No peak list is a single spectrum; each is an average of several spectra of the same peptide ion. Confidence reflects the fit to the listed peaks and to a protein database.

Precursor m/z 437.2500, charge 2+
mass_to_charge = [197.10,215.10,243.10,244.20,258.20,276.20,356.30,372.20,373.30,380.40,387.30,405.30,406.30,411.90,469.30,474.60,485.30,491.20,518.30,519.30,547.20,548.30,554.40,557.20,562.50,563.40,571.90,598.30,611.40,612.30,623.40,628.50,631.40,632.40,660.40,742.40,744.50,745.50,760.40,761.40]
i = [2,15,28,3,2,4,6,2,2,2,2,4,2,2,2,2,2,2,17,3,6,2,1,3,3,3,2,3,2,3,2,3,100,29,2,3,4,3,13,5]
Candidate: IELIEEK (very high, 99%)
Theoretical neutral mass: 872.4855 Da
Share of listed intensity explained: 80%
From protein: Lactoylglutathione lyase (gloA, P0AC81)
Residues: 121-127
Organism: Escherichia coli
Order not fixed by the main ion series: E6-K7
Fragment ions: 215.10 [a2], 243.10 [b2], 276.20 [y2], 356.30 [b3], 387.30 [y3-H2O], 405.30 [y3], 406.30 [y3 M+1], 469.30 [b4], 518.30 [y4], 519.30 [y4 M+1], 598.30 [b5], 631.40 [y5], 632.40 [y5 M+1], 742.40 [y6-H2O], 760.40 [y6], 761.40 [y6 M+1]

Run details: Sampled organism(s): Escherichia coli. These are CID spectra. Fragment masses are of low resolution, good to about 0.5 m/z.